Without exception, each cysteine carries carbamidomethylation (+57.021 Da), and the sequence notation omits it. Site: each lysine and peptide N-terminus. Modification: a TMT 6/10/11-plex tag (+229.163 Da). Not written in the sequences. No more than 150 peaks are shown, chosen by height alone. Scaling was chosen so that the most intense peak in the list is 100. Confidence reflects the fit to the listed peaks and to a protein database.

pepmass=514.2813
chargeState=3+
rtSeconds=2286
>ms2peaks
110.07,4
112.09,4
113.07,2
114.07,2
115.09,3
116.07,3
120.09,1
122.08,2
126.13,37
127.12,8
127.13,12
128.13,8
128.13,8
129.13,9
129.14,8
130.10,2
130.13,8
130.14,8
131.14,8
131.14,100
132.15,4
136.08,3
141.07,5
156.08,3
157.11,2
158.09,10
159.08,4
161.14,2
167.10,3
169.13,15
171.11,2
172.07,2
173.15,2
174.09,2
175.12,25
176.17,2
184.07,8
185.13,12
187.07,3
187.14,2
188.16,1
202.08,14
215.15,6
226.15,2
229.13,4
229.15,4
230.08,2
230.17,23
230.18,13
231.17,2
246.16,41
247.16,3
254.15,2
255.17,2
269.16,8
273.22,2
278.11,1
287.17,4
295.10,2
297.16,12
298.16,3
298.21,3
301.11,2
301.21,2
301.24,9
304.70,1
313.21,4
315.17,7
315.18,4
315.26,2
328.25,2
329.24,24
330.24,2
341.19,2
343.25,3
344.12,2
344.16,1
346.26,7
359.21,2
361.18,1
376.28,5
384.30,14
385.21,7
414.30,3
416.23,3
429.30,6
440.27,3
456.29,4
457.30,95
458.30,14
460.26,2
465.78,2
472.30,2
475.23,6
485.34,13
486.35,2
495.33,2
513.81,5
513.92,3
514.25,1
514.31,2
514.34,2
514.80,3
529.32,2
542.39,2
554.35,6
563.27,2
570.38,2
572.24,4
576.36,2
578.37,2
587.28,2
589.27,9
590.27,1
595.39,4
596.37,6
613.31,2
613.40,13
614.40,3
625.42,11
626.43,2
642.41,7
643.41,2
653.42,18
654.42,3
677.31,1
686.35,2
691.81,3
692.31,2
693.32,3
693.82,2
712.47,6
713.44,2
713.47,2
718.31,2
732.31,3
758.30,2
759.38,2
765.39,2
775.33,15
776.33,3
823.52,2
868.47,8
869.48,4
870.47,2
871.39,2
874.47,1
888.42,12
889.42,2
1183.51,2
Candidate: VQPVIGENGGDAR - 99%
Theoretical neutral mass: 1539.8208 Da | Backbone bonds with an ion: 11 of 12 | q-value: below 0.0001 | Protein match: Oxysterol-binding protein 1 (OSBP, P22059) | Species: Homo sapiens | Measured neutral mass: 1539.822 Da | Stretches of unproven order: none
Ions assigned:
ion	m/z
immonium R-NH3	112.09
reporter	126.13
reporter	127.12
reporter	127.13
reporter	128.13
reporter	128.13
reporter	129.13
reporter	129.14
reporter	130.13
reporter	130.14
reporter	131.14
reporter	131.14
reporter isotope	132.15
y1-H2O	157.11
y1-NH3	158.09
internal GE-CO	159.08
internal IG	171.11
internal NG	172.07
y1	175.12
internal GE	187.07
y2-NH3	229.13
internal GGD	230.08
whole tag	230.17
whole tag isotope	231.17
y2	246.16
y2 isotope	247.16
internal GEN	301.11
a1	301.24
b1	329.24
b1 isotope	330.24
internal NGGD	344.12
y3-NH3	344.16
y3	361.18
a2	429.30
b2-NH3	440.27
b2	457.30
b2 isotope	458.30
y5	475.23
b3	554.35
y6-NH3	572.24
y6	589.27
y6 isotope	590.27
a4	625.42
a4 isotope	626.43
b4	653.42
b4 isotope	654.42
y7	718.31
y8-NH3	758.30
y8	775.33
y8 isotope	776.33
b6	823.52
y9-NH3	871.39
y9	888.42
y9 isotope	889.42

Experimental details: The sample material stems from Homo sapiens. Sample conditions: run type: fraction series; material: cells; fraction: 2. Digested with trypsin. The mass spectrometer used was Q Exactive HF, with HCD as the fragmentation method.